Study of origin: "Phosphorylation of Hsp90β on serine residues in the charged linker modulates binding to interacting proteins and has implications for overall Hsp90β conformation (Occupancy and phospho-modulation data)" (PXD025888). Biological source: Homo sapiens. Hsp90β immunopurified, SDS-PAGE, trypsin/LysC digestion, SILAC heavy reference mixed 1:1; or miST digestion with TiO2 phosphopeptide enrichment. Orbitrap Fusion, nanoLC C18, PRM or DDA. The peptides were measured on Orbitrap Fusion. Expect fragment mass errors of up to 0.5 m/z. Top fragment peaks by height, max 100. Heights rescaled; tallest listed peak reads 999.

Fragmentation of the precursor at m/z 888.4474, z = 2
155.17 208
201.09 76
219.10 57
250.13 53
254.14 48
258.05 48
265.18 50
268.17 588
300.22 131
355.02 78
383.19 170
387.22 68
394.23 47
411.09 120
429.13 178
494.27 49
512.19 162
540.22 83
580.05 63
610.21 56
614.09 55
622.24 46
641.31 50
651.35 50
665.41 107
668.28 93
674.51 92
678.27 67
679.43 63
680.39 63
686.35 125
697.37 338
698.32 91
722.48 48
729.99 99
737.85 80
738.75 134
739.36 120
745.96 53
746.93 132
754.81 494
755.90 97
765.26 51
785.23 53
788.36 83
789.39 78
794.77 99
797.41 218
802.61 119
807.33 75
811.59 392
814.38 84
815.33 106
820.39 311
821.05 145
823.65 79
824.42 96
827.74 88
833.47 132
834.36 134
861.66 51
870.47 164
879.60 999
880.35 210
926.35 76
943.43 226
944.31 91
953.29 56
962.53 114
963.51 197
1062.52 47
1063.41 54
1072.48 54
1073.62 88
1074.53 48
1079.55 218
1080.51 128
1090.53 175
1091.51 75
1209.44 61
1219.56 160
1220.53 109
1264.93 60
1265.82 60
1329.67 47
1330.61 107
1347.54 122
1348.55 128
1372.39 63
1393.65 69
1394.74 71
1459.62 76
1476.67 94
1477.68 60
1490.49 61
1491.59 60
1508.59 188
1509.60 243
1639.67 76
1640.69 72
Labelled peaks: 155.17 y1 +K(+8), 268.17 y2 +L, 383.19 y3 +D, 512.19 y4 +E, 697.37 y6 +GQ, 833.47 y7 +K(+8), 962.53 y8 +E, 1090.53 y9 +Q, 1219.56 y10 +E, 610.21 y10++, 1347.54 y11 +Q, 674.51 y11++, 1476.67 y12 +E, 738.75 y12++, 1639.67 y13 +Y, 820.39 y13++, 300.22 b2 +K(+8)Y, 429.13 b3 +E, 686.35 b5 +QE, 814.38 b6 +Q, 943.43 b7 +E, 1079.55 b8 +K(+8), 1393.65 b11 +GQE, 1508.59 b12 +D, 754.81 b12++, 250.13 y2-H2O, 494.27 y4-H2O, 622.24 y5-H2O, 815.33 y7-H2O, 1072.48 y9-H2O, 1329.67 y11-H2O, 1330.61 y11-NH3, 665.41 y11-H2O++, 1459.62 y12-NH3, 729.99 y12-H2O++, 411.09 b3-H2O, 540.22 b4-NH3, 668.28 b5-H2O, 797.41 b6-NH3, 926.35 b7-NH3, 1062.52 b8-NH3, 811.59 b13++ or y13-H2O++, 879.60 p-H2O++, 698.32 y6 13C, 944.31 b7 13C, 1080.51 b8 13C, 1091.51 y9 13C, 1220.53 y10 13C, 1348.55 y11 13C, 1394.74 b11 13C, 1477.68 y12 13C, 1640.69 y13 13C
Proposed sequence: K(+8)YEQEQEK(+8)GQEDLK(+8) - confident, 99%
Modifications: a heavy SILAC label on K1, a heavy SILAC label on K8 and a heavy SILAC label on K14; Precursor mass error: +0.2 ppm; Share of listed intensity explained: 67%; Measured neutral mass: 1774.880 Da